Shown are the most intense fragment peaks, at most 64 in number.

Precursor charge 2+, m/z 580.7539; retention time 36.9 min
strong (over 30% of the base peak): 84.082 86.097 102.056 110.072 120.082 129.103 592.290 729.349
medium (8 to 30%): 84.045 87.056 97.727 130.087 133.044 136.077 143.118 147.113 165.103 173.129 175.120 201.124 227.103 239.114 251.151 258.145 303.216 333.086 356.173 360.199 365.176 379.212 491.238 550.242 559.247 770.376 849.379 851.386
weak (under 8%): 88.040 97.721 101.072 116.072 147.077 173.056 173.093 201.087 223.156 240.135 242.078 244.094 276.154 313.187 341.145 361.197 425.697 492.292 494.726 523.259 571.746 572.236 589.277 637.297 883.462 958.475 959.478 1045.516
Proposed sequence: [+43.0058]-EC[+57.0215]VHTMGQR (probable, 85%)
Modifications: carbamylation on the N-terminus and carbamidomethylation on C2 | Formula: C44H73N17O16S2 | Theoretical neutral mass: 1159.4863 Da | Share of listed intensity explained: 31% | Bond coverage: 7 of 8 | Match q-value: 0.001 | From protein: Aspartate aminotransferase (NEMVEDRAFT_v1g246662, A7SPW2) | Residues: 320-328
Labelled peaks: immonium H at 110.07 | y6 at 729.35 | y5 at 592.29 | immonium E at 102.06 | y1 at 175.12 | immonium C(cam) at 133.04 | immonium E-H2O at 84.05 | y4 at 491.24 | b2 at 333.09 | y6^2 at 365.18 | y6-H2O^2 at 356.17 | y3 at 360.20 | b1 at 173.06 | p-NH3^2 at 572.24 | y8^2 at 494.73 | immonium Q at 101.07 | p-H2O^2 at 571.75

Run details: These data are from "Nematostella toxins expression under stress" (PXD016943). The sample originates from Nematostella vectensis. Proteins were digested with trypsin. Mass spectrometer: Q Exactive. Fragmentation method: HCD.